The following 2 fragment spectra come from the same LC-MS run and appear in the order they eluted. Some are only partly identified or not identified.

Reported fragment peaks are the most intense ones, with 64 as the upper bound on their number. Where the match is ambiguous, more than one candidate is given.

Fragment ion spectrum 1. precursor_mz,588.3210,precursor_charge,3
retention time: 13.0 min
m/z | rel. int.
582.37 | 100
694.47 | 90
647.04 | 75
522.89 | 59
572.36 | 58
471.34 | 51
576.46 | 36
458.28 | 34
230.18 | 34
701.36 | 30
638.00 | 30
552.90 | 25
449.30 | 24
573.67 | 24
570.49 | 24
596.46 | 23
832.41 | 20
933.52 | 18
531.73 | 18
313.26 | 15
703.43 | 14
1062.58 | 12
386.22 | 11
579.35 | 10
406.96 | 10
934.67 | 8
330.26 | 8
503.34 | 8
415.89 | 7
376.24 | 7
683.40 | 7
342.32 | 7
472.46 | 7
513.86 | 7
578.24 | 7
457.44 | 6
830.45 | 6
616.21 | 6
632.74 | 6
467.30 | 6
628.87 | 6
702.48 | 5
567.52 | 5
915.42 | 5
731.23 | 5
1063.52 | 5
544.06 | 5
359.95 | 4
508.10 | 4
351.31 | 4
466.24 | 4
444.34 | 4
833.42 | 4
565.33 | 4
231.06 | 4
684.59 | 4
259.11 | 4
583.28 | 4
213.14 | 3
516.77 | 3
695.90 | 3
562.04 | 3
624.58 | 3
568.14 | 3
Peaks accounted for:
376.24 → y1 +K(+229.16)
572.36 → y3 +T(-18.01)L
701.36 → y4 +E
830.45 → y5 +E
466.24 → y6++ +T
516.77 → y7++ +T
616.21 → b4
731.23 → b5 +D
832.41 → b6 +T
933.52 → b7 +T
467.30 → b7++
1062.58 → b8 +E
531.73 → b8++
596.46 → b9++ +E
638.00 → b10++ +T(-18.01)
694.47 → b11++ +L
471.34 → y2-H2O
683.40 → y4-H2O
915.42 → b7-H2O
458.28 → b7-H2O++
522.89 → b8-H2O++
259.11 → a1
703.43 → a5
582.37 → prec-H2O+++
472.46 → y2-H2O 13C
684.59 → y4-H2O 13C
702.48 → y4 13C
833.42 → b6 13C
934.67 → b7 13C
1063.52 → b8 13C
Candidates:
- (+229.16)-GLSEDTTEET(-18.01)LK(+229.16): 40%

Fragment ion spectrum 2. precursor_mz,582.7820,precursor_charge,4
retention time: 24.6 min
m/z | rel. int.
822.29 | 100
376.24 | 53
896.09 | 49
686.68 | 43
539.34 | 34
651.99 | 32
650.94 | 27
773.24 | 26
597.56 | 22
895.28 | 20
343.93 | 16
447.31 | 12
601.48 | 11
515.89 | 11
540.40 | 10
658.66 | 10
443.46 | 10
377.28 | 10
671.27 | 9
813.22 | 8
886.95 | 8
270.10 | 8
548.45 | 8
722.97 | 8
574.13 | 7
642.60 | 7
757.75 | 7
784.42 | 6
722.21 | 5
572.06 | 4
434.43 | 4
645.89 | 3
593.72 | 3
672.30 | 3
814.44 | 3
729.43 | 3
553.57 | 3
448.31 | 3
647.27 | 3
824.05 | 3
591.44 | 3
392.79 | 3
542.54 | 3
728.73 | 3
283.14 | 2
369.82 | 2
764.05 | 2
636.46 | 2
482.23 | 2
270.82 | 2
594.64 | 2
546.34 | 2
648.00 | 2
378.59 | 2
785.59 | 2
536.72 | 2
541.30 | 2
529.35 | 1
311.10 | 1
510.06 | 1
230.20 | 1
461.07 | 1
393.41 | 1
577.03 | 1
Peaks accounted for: none
Candidates: unassigned

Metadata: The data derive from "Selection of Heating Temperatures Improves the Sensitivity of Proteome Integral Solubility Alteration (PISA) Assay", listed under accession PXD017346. Taxonomy: Homo sapiens. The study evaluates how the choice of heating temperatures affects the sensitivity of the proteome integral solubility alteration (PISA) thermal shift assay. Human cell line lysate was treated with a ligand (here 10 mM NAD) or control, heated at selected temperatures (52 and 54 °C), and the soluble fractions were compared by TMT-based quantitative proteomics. Conditions of this sample: material: cell line lysate. Peptides were generated by digestion with trypsin. Recorded with CID fragmentation (instrument: Orbitrap Fusion). Fragment masses are of low resolution, good to about 0.5 m/z.